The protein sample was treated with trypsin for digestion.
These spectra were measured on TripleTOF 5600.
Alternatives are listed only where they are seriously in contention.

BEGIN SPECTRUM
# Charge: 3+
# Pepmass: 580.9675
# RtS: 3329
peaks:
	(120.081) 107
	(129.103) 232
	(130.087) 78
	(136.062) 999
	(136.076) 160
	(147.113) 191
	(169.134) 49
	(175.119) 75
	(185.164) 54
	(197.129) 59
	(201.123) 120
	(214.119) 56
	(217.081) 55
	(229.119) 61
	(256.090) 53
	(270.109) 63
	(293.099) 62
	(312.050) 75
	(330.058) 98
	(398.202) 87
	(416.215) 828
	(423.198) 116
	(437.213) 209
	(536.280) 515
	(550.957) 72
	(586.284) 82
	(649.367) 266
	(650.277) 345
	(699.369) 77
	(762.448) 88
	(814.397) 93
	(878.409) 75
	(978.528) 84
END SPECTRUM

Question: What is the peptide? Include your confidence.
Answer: LDAHVLITDLSM[Oxidation]PGDK (confidence 99%)

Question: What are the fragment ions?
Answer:
- y1, 147.113
- y4, 416.215
- y6, 650.277
- y8, 878.409
- y15 2+, 814.397
- b2, 229.119
- b4, 437.213
- b5, 536.280
- b6, 649.367
- b7, 762.448
- b9, 978.528
- y1-H2O, 129.103
- y1-NH3, 130.087
- y4-H2O, 398.202
- y6-CH4SO, 586.284
- y7-CH4SO, 699.369
- a2, 201.123
- TD internal, 217.081
- PGD internal, 270.109
- DAHV internal, 423.198

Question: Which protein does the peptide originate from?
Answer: DNA-binding capsular synthesis response regulator RcsB (rcsB, A0A3S4H502), residues 48 to 63 (shared; other genes: 1).

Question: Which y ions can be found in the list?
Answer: y1, y4, y6, y8 and y15.

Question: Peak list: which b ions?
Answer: b2, b4, b5, b6, b7 and b9.

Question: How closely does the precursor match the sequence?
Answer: Calc. m/z 580.9661, error +2.5 ppm.